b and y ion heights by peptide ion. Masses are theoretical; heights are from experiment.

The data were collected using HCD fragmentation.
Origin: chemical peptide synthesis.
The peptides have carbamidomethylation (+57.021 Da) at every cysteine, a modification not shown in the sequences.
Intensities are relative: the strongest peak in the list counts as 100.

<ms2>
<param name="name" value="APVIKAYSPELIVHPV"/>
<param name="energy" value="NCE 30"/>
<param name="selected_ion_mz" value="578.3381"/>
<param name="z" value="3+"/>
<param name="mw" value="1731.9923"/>
<mz>118.086 169.097 215.139 268.166 339.221 352.198 381.250 451.266 452.269 464.269 495.785 509.345 528.790 564.350 580.382 585.332 676.882 677.434 733.424 743.445 782.958 806.477 830.477 831.485 903.530 990.562 1056.572 1153.625 1169.656 1224.662</mz>
<intensity>8.0 38.0 100.0 21.0 5.0 35.0 12.0 33.0 94.0 5.0 9.0 8.0 15.0 53.0 9.0 7.0 23.0 57.0 18.0 9.0 16.0 21.0 39.0 22.0 30.0 8.0 19.0 6.0 7.0 8.0</intensity>
<label>"y1" "b2" "y2" "b3" "y6++" "y3" "b4" "y4" "y8++" "b9++" "y9++" "b5" "b10++" "y5" "b6" "b11++" "y12++" "y6" "y13++" "b7" "y14++" "y7" "b8" "y15++" "y8" "y9" "b10" "y10" "b11" "y11"</label>
</ms2>

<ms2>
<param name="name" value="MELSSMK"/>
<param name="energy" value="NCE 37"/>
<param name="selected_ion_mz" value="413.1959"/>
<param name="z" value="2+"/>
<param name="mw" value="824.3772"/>
<mz>147.113 261.090 278.153 365.185 374.174 452.217 565.301 694.344</mz>
<intensity>98.8 56.0 81.0 77.4 6.0 100.0 59.5 36.9</intensity>
<label>"y1" "b2" "y2" "y3" "b3" "y4" "y5" "y6"</label>
</ms2>

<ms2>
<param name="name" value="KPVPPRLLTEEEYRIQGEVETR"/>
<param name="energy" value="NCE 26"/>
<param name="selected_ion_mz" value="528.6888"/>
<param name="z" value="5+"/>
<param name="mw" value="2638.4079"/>
<mz>175.119 226.155 252.642 276.167 325.223 405.209 451.303 501.827 504.278 518.284 544.296 566.348 570.318 608.012 625.828 630.869 633.320 650.698 669.706 690.342 695.390 707.703 712.720 754.871</mz>
<intensity>14.3 4.8 23.8 38.1 9.5 90.5 19.0 38.1 76.2 9.5 14.3 66.7 19.0 19.0 47.6 38.1 9.5 33.3 57.1 57.1 14.3 9.5 100.0 23.8</intensity>
<label>"y1" "b2" "y4++" "y2" "b3" "y3" "b8++" "b9++" "y4" "b13+++" "y9++" "b10++" "b14+++" "b15+++" "y10++" "b11++" "y5" "b16+++" "b17+++" "y6" "b12++" "y17+++" "b18+++" "y12++"</label>
</ms2>

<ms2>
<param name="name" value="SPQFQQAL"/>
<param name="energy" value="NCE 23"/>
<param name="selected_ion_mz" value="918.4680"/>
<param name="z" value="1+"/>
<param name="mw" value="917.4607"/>
<mz>185.092 203.139 313.151 331.198 459.256 460.219 588.278 606.325 716.336 734.383 787.373 831.436</mz>
<intensity>1.0 2.0 6.0 5.0 17.0 19.0 59.0 14.0 84.0 12.0 100.0 6.0</intensity>
<label>"b2" "y2" "b3" "y3" "y4" "b4" "b5" "y5" "b6" "y6" "b7" "y7"</label>
</ms2>

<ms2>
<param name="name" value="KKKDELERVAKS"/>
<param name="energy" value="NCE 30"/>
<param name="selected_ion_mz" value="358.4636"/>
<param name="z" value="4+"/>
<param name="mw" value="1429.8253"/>
<mz>106.050 129.102 234.145 257.197 280.679 343.201 345.201 392.219 399.903 401.743 434.917 466.264 523.777 587.825 599.351 689.394</mz>
<intensity>25.0 100.0 6.0 7.0 2.0 3.0 8.0 3.0 4.0 9.0 17.0 8.0 8.0 8.0 13.0 3.0</intensity>
<label>"y1" "b2++" "y2" "b2" "y5++" "b8+++" "y6++" "y10+++" "b10+++" "y7++" "y11+++" "y8++" "y9++" "y10++" "b10++" "y6"</label>
</ms2>

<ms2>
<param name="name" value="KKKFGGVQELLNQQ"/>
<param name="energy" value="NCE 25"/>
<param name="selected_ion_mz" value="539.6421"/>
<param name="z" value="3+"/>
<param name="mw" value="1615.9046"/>
<mz>129.102 147.076 275.135 389.178 437.269 501.790 558.332 614.874 671.896 735.925 744.912 1002.573</mz>
<intensity>4.0 43.0 8.0 6.0 5.0 13.0 60.0 79.0 79.0 100.0 2.0 1.0</intensity>
<label>"b2++" "y1" "y2" "y3" "b8++" "b9++" "b10++" "b11++" "b12++" "b13++" "y13++" "b9"</label>
</ms2>

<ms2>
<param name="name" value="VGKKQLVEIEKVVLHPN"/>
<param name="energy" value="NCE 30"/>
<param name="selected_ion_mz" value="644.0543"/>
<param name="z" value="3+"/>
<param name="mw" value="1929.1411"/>
<mz>133.061 230.114 285.192 367.172 403.748 413.287 441.774 498.316 541.346 562.837 579.325 626.885 654.430 676.419 678.393 725.953 753.498 759.438 782.495 806.488 823.485 851.025 882.541 935.531 1124.667</mz>
<intensity>11.0 100.0 7.0 7.0 6.0 5.0 5.0 9.0 4.0 5.0 9.0 6.0 8.0 7.0 17.0 8.0 8.0 6.0 6.0 10.0 14.0 61.0 11.0 7.0 7.0</intensity>
<label>"y1" "y2" "b3" "y3" "y7++" "b4" "b8++" "b9++" "b5" "b10++" "y5" "b11++" "b6" "b12++" "y6" "b13++" "b7" "y13++" "b14++" "y7" "y14++" "b15++" "b8" "y8" "b10"</label>
</ms2>

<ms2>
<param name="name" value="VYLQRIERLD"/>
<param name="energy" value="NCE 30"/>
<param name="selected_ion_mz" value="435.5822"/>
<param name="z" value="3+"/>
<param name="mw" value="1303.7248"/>
<mz>263.139 401.233 403.230 465.262 504.282 521.804 532.273 603.336 645.357</mz>
<intensity>4.0 2.0 2.0 10.0 2.0 87.0 1.0 100.0 2.0</intensity>
<label>"b2" "y6++" "y3" "y7++" "b4" "y8++" "y4" "y9++" "y5"</label>
</ms2>

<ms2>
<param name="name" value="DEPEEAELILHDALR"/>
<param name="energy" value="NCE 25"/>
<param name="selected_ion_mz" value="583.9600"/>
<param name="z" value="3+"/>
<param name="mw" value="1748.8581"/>
<mz>245.077 306.167 474.267 475.793 540.314 575.833 611.326 640.354 704.875 724.410 753.402</mz>
<intensity>21.3 2.1 2.1 2.1 4.3 6.4 6.4 12.8 12.8 6.4 100.0</intensity>
<label>"b2" "y5++" "y4" "y8++" "y9++" "y10++" "y5" "y11++" "y12++" "y6" "y13++"</label>
</ms2>

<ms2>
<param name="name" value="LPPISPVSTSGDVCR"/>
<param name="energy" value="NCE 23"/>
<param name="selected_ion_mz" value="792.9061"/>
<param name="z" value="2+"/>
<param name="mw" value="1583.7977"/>
<mz>211.144 308.197 421.281 434.218 508.313 582.769 606.266 687.838 693.298 704.434 736.364 791.466 794.346 881.378 980.447 1077.499 1151.594 1164.531 1277.615 1374.668</mz>
<intensity>28.0 8.0 12.0 6.0 20.0 2.0 2.0 32.0 3.0 4.0 100.0 2.0 3.0 5.0 2.0 37.0 2.0 16.0 3.0 40.0</intensity>
<label>"b2" "b3" "b4" "y3" "b5" "y11++" "y5" "y13++" "y6" "b7" "y14++" "b8" "y7" "y8" "y9" "y10" "b12" "y11" "y12" "y13"</label>
</ms2>

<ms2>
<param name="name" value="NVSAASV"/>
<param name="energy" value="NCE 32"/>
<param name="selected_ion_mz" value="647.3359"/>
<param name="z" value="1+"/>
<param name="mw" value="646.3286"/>
<mz>118.086 205.118 214.119 276.155 301.151 347.193 372.188 434.225 443.225 530.257</mz>
<intensity>2.0 26.0 100.0 12.0 21.0 2.0 17.0 7.0 21.0 8.0</intensity>
<label>"y1" "y2" "b2" "y3" "b3" "y4" "b4" "y5" "b5" "b6"</label>
</ms2>

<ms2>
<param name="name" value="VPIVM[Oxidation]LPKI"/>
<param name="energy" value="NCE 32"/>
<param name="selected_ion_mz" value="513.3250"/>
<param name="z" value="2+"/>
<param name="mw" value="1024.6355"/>
<mz>132.102 197.128 260.197 310.213 357.250 358.722 409.281 463.791 470.334 556.316 617.369 669.400 716.438 829.522 926.574</mz>
<intensity>4.0 14.0 6.0 10.0 29.0 1.0 2.0 100.0 8.0 4.0 13.0 6.0 46.0 32.0 18.0</intensity>
<label>"y1" "b2" "y2" "b3" "y3" "y6++" "b4" "y8++" "y4" "b5" "y5" "b6" "y6" "y7" "y8"</label>
</ms2>

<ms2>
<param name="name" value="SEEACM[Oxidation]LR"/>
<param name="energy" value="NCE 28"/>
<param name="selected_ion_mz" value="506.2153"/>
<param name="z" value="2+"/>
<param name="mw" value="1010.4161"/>
<mz>175.119 217.082 288.203 298.138 333.657 346.124 398.178 417.162 435.238 462.699 595.269 666.306 795.349 924.391</mz>
<intensity>13.0 95.0 12.0 11.0 6.0 25.0 8.0 6.0 17.0 2.0 45.0 65.0 100.0 2.0</intensity>
<label>"y1" "b2" "y2" "y4++" "y5++" "b3" "y6++" "b4" "y3" "y7++" "y4" "y5" "y6" "y7"</label>
</ms2>

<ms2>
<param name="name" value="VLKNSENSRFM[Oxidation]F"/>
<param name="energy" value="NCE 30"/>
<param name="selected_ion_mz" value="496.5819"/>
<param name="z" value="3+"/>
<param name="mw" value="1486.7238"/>
<mz>166.086 213.160 271.668 313.122 336.190 341.255 393.211 455.298 460.190 514.778 542.330 588.312 616.291 638.293 661.830 671.372 694.835 703.323 785.415 817.366 946.409 1033.441 1147.484</mz>
<intensity>49.0 36.0 1.0 10.0 9.0 2.0 2.0 6.0 4.0 18.0 5.0 24.0 11.0 100.0 18.0 7.0 70.0 32.0 1.0 46.0 4.0 10.0 22.0</intensity>
<label>"y1" "b2" "b5++" "y2" "b6++" "b3" "b7++" "b4" "y3" "b9++" "b5" "b10++" "y4" "y10++" "b11++" "b6" "y11++" "y5" "b7" "y6" "y7" "y8" "y9"</label>
</ms2>